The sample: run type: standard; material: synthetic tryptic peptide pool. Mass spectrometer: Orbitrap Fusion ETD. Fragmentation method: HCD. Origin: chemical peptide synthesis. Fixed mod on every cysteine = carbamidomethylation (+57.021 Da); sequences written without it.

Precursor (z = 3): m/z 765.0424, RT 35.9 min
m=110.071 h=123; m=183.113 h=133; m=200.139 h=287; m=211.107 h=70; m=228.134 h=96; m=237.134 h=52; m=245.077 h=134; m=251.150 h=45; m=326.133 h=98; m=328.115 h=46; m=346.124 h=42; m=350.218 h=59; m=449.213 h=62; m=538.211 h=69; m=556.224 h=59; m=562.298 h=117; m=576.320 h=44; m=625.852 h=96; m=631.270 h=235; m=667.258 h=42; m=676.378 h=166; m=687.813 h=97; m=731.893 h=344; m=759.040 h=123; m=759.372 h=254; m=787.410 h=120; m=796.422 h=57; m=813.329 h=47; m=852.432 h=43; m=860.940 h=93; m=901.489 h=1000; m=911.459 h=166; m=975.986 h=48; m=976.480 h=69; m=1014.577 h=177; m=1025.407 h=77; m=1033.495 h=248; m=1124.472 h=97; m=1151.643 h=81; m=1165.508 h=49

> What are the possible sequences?
QVDETEEPDVHLPQPYAVAR (prob. 0.99)

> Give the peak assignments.
676.378 (y6) | 901.489 (y8) | 1014.577 (y9) | 1151.643 (y10) | 576.320 (y10^2) | 625.852 (y11^2) | 731.893 (y13^2) | 796.422 (y14^2) | 860.940 (y15^2) | 911.459 (y16^2) | 975.986 (y17^2) | 1033.495 (y18^2) | 228.134 (b2) | 562.298 (y5-NH3) | 787.410 (y7-NH3) | 852.432 (y15-NH3^2) | 211.107 (b2-NH3) | 326.133 (b3-NH3) | 556.224 (b5-NH3) | 813.329 (b7-H2O) | 1025.407 (b9-H2O) | 1124.472 (b10-H2O) | 631.270 (b11-H2O^2) | 687.813 (b12-H2O^2) | 200.139 (a2) | 759.040 (precursor-H2O^3) | 759.372 (precursor-NH3^3) | 237.134 (int VH) | 245.077 (int DE) | 251.150 (int HL) | 328.115 (int DET-H2O) | 346.124 (int DET) | 350.218 (int VHL) | 449.213 (int PDVH) | 110.071 (immonium H) | 976.480 (y17^2 13C)

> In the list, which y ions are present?
y6, y8, y9, y10, y11, y13, y14, y15, y16, y17 and y18.

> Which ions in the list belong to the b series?
b2.

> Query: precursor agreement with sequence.
The error is +1.4 ppm relative to the theoretical m/z of 765.0414.